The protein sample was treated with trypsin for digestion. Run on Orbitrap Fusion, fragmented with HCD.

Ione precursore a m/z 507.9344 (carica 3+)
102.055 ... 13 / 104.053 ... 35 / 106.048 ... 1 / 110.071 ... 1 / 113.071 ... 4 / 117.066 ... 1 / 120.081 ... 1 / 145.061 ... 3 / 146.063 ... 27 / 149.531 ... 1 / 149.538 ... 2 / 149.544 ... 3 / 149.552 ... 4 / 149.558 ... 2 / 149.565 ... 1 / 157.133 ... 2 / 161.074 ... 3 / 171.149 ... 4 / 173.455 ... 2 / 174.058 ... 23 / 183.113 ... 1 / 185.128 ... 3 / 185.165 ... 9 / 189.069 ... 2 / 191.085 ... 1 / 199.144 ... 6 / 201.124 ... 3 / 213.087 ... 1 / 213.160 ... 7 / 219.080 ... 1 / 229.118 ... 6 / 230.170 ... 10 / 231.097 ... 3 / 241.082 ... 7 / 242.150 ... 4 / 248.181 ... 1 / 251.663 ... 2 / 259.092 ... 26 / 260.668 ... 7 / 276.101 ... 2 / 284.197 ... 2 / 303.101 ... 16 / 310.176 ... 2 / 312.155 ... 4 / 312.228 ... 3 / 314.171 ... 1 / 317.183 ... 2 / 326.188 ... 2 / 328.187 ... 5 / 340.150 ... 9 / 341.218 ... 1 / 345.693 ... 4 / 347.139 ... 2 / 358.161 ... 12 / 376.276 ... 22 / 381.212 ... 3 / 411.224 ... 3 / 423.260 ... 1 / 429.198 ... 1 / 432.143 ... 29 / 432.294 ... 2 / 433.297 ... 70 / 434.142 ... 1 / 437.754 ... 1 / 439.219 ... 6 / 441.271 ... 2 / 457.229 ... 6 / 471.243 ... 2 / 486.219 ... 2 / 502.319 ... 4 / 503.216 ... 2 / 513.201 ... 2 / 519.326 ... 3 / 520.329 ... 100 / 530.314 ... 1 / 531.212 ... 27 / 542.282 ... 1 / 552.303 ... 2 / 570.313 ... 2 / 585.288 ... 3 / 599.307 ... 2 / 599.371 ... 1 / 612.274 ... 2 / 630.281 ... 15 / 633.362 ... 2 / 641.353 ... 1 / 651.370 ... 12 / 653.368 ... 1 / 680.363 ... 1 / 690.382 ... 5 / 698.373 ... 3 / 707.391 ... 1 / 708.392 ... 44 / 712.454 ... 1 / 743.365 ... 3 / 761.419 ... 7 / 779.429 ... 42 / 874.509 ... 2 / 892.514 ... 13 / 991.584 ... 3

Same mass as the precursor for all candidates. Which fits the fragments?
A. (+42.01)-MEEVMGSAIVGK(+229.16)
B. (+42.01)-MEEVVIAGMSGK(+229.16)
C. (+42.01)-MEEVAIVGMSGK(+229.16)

(+42.01)-MEEVVIAGMSGK(+229.16), listed as B.

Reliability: very strong, 99%
Marked peaks:
| m/z | ion |
|---|---|
| 102.06 | imm. E |
| 104.05 | imm. M |
| 117.07 | internal SG-CO |
| 145.06 | internal SG |
| 146.06 | a_1 |
| 157.13 | internal IA-CO |
| 161.07 | internal GM-CO |
| 171.15 | internal VV-CO |
| 174.06 | b_1 |
| 185.13 | internal IA |
| 185.17 | internal VI-CO |
| 189.07 | internal GM |
| 191.09 | internal MS-CO |
| 199.14 | internal VV |
| 201.12 | internal EV-CO |
| 213.16 | internal VI |
| 219.08 | internal MS |
| 229.12 | internal EV |
| 230.17 | whole tag |
| 231.10 | internal EE-CO |
| 241.08 | internal EE-H2O |
| 242.15 | internal IAG |
| 251.66 | y_3-H2O++ |
| 259.09 | internal EE |
| 260.67 | y_3++ |
| 276.10 | internal GMS |
| 284.20 | internal VIA |
| 303.10 | b_2 |
| 310.18 | internal EVV-H2O |
| 312.23 | internal VVI |
| 317.18 | y_4-H2O++ |
| 326.19 | y_4++ |
| 328.19 | internal EVV |
| 340.15 | internal EEV-H2O |
| 341.22 | internal VIAG |
| 345.69 | y_5-H2O++ |
| 347.14 | internal AGMS |
| 358.16 | internal EEV |
| 376.28 | y_1 |
| 381.21 | y_6-H2O++ |
| 432.14 | b_3 |
| 433.30 | y_2 |
| 437.75 | y_7-H2O++ |
| 441.27 | internal EVVI |
| 457.23 | internal EEVV |
| 502.32 | y_3-H2O |
| 503.22 | a_4 |
| 513.20 | b_4-H2O |
| 520.33 | y_3 |
| 531.21 | b_4 |
| 612.27 | b_5-H2O |
| 630.28 | b_5 |
| 633.36 | y_4-H2O |
| 651.37 | y_4 |
| 690.38 | y_5-H2O |
| 708.39 | y_5 |
| 743.37 | b_6 |
| 761.42 | y_6-H2O |
| 779.43 | y_6 |
| 874.51 | y_7-H2O |
| 892.51 | y_7 |
| 991.58 | y_8 |